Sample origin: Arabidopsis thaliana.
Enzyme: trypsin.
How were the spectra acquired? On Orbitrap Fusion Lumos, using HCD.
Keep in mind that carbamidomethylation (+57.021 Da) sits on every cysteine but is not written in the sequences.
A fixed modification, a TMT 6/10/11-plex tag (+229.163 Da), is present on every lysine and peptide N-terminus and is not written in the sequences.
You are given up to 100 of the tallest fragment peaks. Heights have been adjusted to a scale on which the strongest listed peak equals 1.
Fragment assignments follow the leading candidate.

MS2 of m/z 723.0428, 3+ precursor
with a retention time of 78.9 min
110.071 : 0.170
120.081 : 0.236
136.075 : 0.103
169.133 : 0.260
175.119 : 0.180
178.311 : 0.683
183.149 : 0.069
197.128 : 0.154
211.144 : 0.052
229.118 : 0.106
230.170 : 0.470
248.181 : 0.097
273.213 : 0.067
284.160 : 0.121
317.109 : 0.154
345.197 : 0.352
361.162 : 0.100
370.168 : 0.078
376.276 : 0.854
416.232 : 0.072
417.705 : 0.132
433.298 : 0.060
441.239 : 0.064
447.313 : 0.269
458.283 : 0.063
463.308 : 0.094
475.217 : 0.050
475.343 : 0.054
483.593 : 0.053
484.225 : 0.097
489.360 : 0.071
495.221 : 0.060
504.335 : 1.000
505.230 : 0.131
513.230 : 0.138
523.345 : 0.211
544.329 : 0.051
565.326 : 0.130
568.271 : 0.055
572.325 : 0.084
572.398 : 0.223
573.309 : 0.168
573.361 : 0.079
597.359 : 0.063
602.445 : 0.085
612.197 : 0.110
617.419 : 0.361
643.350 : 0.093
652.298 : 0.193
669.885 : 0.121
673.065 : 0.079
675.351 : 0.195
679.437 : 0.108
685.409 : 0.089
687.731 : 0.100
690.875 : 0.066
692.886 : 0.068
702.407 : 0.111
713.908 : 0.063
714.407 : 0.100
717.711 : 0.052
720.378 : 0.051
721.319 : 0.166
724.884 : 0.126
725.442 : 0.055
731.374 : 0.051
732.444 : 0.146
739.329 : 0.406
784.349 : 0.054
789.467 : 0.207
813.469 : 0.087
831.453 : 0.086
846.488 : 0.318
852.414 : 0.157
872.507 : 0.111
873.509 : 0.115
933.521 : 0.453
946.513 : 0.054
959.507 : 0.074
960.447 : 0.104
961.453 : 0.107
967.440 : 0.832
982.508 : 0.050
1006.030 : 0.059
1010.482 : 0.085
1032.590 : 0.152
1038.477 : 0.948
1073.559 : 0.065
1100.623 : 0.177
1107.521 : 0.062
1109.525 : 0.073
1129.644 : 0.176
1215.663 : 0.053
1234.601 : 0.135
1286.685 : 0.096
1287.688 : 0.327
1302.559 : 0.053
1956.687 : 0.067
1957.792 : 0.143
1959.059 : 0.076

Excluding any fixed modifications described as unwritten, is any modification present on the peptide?
Yes. To report: deamidation on N1.

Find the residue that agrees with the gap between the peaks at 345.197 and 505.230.
The step is 160.033; cysteine (C) with carbamidomethylation has residue mass 160.031 and matches it.

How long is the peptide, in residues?
17 residues in total.

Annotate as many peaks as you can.
mz,ion
376.28,y1 +K
447.31,y2 +A
504.34,y3 +G
617.42,y4 +L
732.44,y5 +D
789.47,y6 +G
846.49,y7 +G
933.52,y8 +S
1032.59,y9 +V
1129.64,y10 +P
565.33,y10^2
345.20,b1 +N[+0.9840]
505.23,b2 +C
652.30,b3 +F
739.33,b4 +S
852.41,b5 +I
967.44,b6 +D
1038.48,b7 +A
1234.60,b9 +PV
721.32,b4-H2O
1010.48,a7
169.13,internal PV-CO
197.13,internal PV
229.12,internal ID
284.16,internal PVS
317.11,internal SGGD
513.23,internal PVSGGD
120.08,imm(F)
230.17,cleaved tag

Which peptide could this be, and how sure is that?
N[+0.9840]CFSIDAPVSGGDLGAK
How sure: very strong